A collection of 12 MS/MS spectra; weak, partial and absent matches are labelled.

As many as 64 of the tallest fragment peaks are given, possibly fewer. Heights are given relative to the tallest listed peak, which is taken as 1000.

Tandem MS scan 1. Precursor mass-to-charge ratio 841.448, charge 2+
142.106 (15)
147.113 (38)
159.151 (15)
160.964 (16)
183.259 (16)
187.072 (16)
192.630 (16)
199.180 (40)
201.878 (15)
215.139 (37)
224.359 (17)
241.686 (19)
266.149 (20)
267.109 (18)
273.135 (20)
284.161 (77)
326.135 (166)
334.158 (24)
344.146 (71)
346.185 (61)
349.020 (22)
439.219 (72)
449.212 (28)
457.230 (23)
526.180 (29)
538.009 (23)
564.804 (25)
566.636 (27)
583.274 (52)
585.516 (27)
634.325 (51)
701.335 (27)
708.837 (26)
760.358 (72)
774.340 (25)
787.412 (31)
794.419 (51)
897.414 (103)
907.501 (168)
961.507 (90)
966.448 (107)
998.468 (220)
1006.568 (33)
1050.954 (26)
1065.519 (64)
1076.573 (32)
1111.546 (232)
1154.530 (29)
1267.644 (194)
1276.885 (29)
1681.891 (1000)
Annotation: {"346.185": "y3", "760.358": "y7", "897.414": "y8", "449.212": "y8^2+", "998.468": "y9", "1111.546": "y10", "1267.644": "y12", "634.325": "y12^2+", "284.161": "b3-18", "1681.891": "parent"}
Ranking:
1. STLLGVLTHGELDNGR [0.90]
PTMs: none; Calculated mass: 1680.8795 Da; Precursor neutral mass: 1680.881 Da

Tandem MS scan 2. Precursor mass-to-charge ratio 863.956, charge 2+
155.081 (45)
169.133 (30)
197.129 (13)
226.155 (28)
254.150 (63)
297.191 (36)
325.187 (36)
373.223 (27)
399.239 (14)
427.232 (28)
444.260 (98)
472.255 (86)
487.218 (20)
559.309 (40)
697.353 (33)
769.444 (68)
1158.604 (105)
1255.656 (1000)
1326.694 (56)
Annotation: {"559.309": "y5", "769.444": "y7", "1158.604": "y10", "1255.656": "y11", "1326.694": "y12", "155.081": "b2", "254.150": "b3", "472.255": "b5", "226.155": "a3", "444.260": "a5", "169.133": "int. PV-28", "197.129": "int. PV", "487.218": "int. PPYE", "697.353": "int. PPYEPL"}
Ranking:
1. GPVFAPPYEPLPESVK [0.90]
PTMs: none; Calculated mass: 1725.8978 Da; Precursor neutral mass: 1725.897 Da

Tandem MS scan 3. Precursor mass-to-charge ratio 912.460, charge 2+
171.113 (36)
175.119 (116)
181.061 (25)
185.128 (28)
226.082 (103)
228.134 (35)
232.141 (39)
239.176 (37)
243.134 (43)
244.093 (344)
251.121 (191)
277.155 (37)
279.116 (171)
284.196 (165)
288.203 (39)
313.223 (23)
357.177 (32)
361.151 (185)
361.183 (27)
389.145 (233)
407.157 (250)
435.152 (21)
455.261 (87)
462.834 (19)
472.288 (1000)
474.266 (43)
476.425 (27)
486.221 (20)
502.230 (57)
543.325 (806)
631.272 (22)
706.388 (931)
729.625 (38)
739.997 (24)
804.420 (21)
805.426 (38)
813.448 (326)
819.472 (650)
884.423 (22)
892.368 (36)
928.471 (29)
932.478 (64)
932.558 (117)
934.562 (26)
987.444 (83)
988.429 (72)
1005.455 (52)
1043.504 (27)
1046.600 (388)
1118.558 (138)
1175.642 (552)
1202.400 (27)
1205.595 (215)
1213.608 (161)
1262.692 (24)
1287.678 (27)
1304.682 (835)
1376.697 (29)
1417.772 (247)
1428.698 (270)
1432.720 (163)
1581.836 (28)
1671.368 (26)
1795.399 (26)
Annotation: {"175.119": "y1", "288.203": "y2", "472.288": "y4", "543.325": "y5", "706.388": "y6", "819.472": "y7", "932.558": "y8", "1046.600": "y9", "1175.642": "y10", "1304.682": "y11", "1417.772": "y12", "244.093": "b2", "407.157": "b3", "892.368": "b7", "1005.455": "b8", "455.261": "y4-17", "226.082": "b2-18", "389.145": "b3-18", "502.230": "b4-18", "631.272": "b5-18", "987.444": "b8-18", "988.429": "b8-17", "228.134": "int. NL", "243.134": "int. LE", "277.155": "int. YL", "357.177": "int. ENL", "486.221": "int. LEEN"}
Ranking:
1. ENYLEENLLYAPSLR [0.99]
PTMs: none; Calculated mass: 1822.9101 Da; Precursor neutral mass: 1822.905 Da

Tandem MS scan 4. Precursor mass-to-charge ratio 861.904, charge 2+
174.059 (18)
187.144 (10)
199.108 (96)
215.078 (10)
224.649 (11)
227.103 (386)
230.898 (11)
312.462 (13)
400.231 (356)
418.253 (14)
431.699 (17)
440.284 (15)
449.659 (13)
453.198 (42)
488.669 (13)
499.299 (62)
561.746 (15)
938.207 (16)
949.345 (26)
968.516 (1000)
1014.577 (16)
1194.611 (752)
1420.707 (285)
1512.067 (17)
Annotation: {"400.231": "y4", "499.299": "y5", "968.516": "y10", "1194.611": "y12", "1420.707": "y14", "174.059": "b1", "199.108": "int. EP-28", "227.103": "int. EP", "453.198": "int. EPEP"}
Ranking:
1. [Acetyl]-MEPEPEPGSVEVPAGR [0.90]
PTMs: acetylation on the N-terminus; Calculated mass: 1721.7931 Da; Precursor neutral mass: 1721.793 Da

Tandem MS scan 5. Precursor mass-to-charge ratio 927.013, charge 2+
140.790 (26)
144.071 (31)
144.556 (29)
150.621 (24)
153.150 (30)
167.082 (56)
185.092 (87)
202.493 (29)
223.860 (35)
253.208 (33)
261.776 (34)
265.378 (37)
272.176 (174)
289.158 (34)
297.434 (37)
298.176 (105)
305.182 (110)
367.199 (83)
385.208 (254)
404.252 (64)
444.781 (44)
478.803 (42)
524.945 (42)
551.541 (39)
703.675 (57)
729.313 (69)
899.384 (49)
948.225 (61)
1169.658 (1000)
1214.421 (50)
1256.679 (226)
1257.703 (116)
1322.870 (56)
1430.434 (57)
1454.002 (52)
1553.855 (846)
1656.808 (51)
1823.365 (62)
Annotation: {"305.182": "y3", "404.252": "y4", "1169.658": "y11", "1256.679": "y12", "1553.855": "y15", "272.176": "a2", "167.082": "int. PS-18", "185.092": "int. PS", "298.176": "int. LPS", "385.208": "int. PSLS"}
Ranking:
1. WLPSLSPENINVVVTGK [0.90]
PTMs: none; Calculated mass: 1852.0094 Da; Precursor neutral mass: 1852.011 Da

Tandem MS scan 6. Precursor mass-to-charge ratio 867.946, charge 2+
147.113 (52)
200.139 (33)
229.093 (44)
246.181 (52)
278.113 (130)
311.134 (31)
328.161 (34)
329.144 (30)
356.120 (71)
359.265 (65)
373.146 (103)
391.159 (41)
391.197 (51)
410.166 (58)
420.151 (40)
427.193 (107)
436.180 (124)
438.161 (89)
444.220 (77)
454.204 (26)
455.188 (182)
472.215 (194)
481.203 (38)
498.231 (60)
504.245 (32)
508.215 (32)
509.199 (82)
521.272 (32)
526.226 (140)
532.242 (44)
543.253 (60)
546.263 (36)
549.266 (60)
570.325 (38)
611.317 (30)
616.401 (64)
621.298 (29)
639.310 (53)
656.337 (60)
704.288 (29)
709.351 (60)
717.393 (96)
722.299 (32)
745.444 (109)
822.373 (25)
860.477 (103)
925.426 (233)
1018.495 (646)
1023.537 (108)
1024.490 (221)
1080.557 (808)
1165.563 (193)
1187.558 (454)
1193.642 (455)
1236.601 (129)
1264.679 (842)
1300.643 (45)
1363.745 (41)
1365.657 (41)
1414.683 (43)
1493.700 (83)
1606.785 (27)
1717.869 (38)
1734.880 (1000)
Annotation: {"546.263": "y6", "822.373": "y8", "1018.495": "y10", "1165.563": "y11", "1236.601": "y12", "1493.700": "y14", "1606.785": "y15", "570.325": "b5", "717.393": "b6", "472.215": "y5-17", "1734.880": "parent"}
Ranking:
1. KIEQAFPVFEGAEGGR [0.90]
PTMs: none; Calculated mass: 1733.8737 Da; Precursor neutral mass: 1733.877 Da

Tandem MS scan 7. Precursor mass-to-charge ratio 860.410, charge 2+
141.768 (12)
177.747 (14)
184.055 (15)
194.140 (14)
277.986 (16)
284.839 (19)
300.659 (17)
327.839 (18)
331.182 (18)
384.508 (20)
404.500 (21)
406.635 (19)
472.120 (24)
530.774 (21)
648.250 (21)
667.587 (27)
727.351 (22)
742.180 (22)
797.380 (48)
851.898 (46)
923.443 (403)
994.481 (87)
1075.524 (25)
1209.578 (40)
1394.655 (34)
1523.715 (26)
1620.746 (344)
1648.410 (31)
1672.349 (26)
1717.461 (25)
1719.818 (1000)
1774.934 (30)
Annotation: {"923.443": "y9", "994.481": "y10", "1209.578": "y12", "1394.655": "y14", "1620.746": "y16", "797.380": "b8", "851.898": "parent-17^2+", "1719.818": "parent"}
Ranking:
1. VPEGQSQAPSSTSTSTR [0.90]
PTMs: none; Calculated mass: 1718.8071 Da; Precursor neutral mass: 1718.805 Da

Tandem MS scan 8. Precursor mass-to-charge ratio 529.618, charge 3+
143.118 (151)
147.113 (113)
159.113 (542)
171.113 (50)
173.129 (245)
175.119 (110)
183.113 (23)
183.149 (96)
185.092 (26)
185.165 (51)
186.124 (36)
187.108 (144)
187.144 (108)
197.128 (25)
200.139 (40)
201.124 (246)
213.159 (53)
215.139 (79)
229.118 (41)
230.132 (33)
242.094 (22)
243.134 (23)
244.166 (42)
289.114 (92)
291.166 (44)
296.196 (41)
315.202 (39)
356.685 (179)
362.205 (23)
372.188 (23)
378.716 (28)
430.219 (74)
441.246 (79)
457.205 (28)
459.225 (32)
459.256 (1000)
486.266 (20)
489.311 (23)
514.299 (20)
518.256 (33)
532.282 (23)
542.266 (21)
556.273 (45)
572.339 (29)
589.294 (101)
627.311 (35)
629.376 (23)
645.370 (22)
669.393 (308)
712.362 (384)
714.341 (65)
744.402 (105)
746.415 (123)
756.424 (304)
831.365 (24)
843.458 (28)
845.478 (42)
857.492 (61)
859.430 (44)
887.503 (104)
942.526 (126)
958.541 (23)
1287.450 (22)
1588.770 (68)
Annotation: {"147.113": "y1", "291.166": "y3", "362.205": "y4", "459.256": "y5", "230.132": "y5^2+", "572.339": "y6", "669.393": "y7", "756.424": "y8", "378.716": "y8^2+", "942.526": "y10", "187.108": "b2", "441.246": "y5-18", "457.205": "b5-18", "556.273": "b6-18", "627.311": "b7-18", "714.341": "b8-18", "159.113": "a2", "143.118": "int. VA-28", "171.113": "int. VA", "185.092": "int. SP", "289.114": "int. SSN", "372.188": "int. SNVA"}
Ranking:
1. SVSSNVASVSPIPAGSK [0.99]
PTMs: none; Calculated mass: 1585.8312 Da; Precursor neutral mass: 1585.832 Da

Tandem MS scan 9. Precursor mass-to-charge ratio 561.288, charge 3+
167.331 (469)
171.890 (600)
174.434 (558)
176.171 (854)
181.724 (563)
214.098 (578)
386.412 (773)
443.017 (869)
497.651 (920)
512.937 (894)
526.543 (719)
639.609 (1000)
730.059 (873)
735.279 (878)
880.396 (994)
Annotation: {"880.396": "b7"}
Ranking:
1. THQKM[Oxidation]HTLEHIYK [0.45]
Precursor neutral mass: 1680.842 Da

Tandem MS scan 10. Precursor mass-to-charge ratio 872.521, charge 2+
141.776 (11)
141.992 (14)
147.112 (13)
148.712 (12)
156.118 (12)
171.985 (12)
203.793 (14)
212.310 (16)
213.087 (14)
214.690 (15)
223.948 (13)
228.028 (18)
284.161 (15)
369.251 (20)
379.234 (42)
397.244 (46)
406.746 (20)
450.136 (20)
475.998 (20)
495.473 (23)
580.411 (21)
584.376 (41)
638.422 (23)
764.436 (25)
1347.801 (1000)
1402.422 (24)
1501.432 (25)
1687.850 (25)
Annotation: {"147.112": "y1", "584.376": "y6", "1347.801": "y14", "397.244": "b4", "379.234": "b4-18", "369.251": "a4", "284.161": "int. PSV"}
Ranking:
1. LPSVPPAQGLSIPVIGAK [0.60]
Precursor neutral mass: 1743.027 Da

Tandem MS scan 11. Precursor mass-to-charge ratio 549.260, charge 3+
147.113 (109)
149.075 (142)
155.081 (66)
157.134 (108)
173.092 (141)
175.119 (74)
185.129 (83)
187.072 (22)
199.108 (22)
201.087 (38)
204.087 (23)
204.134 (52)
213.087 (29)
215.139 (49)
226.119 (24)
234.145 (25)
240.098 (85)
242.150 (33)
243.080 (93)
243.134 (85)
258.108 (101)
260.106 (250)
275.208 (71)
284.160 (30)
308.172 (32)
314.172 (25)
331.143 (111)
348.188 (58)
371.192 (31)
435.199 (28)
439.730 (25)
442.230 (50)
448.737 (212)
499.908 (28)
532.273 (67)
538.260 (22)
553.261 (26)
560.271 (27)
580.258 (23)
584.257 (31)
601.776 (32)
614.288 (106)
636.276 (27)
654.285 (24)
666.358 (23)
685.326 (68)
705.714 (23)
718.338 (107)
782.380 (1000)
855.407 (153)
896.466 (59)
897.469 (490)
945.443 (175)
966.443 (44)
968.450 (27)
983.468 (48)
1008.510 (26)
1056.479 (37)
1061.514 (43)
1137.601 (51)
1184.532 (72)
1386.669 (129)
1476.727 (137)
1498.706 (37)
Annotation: {"147.113": "y1", "234.145": "y2", "348.188": "y3", "614.288": "y5", "685.326": "y6", "782.380": "y7", "945.443": "y8", "601.776": "y10^2+", "1386.669": "y12", "260.106": "b2", "331.143": "b3", "1056.479": "y9-17", "1184.532": "y10-18", "243.080": "b2-17", "157.134": "int. AL-28", "185.129": "int. AL", "215.139": "int. LE-28", "240.098": "int. EQ-18", "243.134": "int. LE", "258.108": "int. EQ", "314.172": "int. ALE", "371.192": "int. LEQ", "435.199": "int. PAHE", "442.230": "int. QALE", "636.276": "int. PAHENS"}
Ranking:
1. MQALEQYPAHENSK [0.99]
PTMs: none; Calculated mass: 1644.7566 Da; Precursor neutral mass: 1644.758 Da

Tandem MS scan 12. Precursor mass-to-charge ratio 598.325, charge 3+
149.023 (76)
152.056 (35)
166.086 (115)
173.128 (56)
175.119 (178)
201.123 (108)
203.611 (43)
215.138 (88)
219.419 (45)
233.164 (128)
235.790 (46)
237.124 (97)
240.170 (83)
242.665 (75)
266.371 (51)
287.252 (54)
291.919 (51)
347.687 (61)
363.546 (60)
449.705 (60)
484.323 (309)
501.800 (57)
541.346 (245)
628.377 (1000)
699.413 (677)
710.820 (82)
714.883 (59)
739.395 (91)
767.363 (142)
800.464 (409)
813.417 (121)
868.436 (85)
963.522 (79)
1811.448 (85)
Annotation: {"175.119": "y1", "484.323": "y4", "242.665": "y4^2+", "541.346": "y5", "628.377": "y6", "699.413": "y7", "800.464": "y8", "963.522": "y9", "813.417": "b8-17"}
Ranking:
1. VGNELGFLYTASGPLVR [0.90]
PTMs: none; Calculated mass: 1791.9519 Da; Precursor neutral mass: 1791.953 Da

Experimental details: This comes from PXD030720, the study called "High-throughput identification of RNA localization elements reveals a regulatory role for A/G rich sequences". The sample was prepared from Mus musculus. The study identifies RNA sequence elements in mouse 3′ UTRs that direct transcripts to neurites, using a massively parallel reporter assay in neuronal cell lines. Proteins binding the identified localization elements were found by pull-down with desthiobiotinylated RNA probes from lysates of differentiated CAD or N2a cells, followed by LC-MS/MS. Digestion of the proteins employed trypsin. The peptides were measured on Q Exactive HF. Processing: isotope clusters collapsed and converted to charge 1; other peaks left as measured.